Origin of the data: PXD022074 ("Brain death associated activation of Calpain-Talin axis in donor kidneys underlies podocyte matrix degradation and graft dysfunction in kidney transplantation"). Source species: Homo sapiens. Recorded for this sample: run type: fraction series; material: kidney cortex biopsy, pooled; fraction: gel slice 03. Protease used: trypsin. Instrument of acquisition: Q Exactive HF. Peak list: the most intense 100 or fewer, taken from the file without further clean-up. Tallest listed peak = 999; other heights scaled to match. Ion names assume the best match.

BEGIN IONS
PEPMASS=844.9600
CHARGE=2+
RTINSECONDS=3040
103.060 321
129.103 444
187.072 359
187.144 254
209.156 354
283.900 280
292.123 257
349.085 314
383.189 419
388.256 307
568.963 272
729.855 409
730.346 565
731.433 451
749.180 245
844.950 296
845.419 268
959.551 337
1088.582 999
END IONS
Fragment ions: y(3) at 388.256; y(6) at 731.433; y(8) at 959.551; y(9) at 1088.582; b(2) at 187.072; y(1)-18 at 129.103; b(4)-18 at 383.189
Call: EGLTSIEEVTKNLQK [highly likely, 90%]
Molecular formula: C72H125N19O27
Calculated monoisotopic mass: 1687.8992 Da
Explained intensity: 46%
Bonds covered: 5 of 14
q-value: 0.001
Species: Homo sapiens
Precursor neutral mass: 1687.905 Da